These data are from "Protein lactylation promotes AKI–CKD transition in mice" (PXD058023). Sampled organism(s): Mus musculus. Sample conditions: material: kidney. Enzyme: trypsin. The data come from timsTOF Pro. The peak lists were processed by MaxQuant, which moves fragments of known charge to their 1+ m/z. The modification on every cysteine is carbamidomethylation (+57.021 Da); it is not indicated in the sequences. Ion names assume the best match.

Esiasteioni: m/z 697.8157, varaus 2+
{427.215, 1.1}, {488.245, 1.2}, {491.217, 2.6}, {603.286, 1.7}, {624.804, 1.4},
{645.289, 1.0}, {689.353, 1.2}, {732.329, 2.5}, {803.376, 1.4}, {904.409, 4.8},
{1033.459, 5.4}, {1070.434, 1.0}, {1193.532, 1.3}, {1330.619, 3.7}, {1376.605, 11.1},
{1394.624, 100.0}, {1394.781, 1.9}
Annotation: 1394.624 -> precursor+; 1033.459 -> y9+; 904.409 -> y8+; 491.217 -> b3+; 732.329 -> y6+; 603.286 -> y5+; 803.376 -> y7+; 427.215 -> b3-CH4SO+; 645.289 -> b5-H2O+
Rank 1: M[Oxidation]K[hydroxyisobutyryl]ETAENYLGH [about even]
Observed mass: 1393.617 Da